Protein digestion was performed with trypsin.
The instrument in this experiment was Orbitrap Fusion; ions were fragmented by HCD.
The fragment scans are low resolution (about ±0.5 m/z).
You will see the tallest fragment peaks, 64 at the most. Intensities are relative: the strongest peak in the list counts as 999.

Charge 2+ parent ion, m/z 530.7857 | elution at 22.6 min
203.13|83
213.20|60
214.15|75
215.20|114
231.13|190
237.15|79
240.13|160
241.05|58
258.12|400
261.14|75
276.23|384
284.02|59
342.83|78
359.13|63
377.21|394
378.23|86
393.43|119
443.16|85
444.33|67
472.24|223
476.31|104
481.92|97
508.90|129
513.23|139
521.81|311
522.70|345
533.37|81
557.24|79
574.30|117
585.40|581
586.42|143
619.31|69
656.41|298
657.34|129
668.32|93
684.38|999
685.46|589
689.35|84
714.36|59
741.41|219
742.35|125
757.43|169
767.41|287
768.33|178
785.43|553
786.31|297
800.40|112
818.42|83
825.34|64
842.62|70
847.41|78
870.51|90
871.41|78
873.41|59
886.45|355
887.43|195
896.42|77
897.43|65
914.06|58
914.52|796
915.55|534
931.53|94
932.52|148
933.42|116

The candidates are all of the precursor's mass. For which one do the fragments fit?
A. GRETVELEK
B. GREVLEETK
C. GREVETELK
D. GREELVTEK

(D)
b and y ions matched to peaks: 8 for A, 7 for B, 5 for C and 12 for D.

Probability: 0.99
Peak labels: {"b2": 214.15, "y2-H2O": 258.12, "y2": 276.23, "y3-H2O": 359.13, "y3": 377.21, "y3 13C": 378.23, "b4": 472.24, "y4": 476.31, "parent-H2O^2+": 521.81, "a5": 557.24, "b5": 585.40, "b5 13C": 586.42, "a6": 656.41, "b6": 684.38, "b6 13C": 685.46, "a7": 757.43, "b7-H2O": 767.41, "b7-H2O 13C": 768.33, "b7": 785.43, "b7 13C": 786.31, "y7": 847.41, "b8-H2O": 896.42, "b8": 914.52, "b8 13C": 915.55}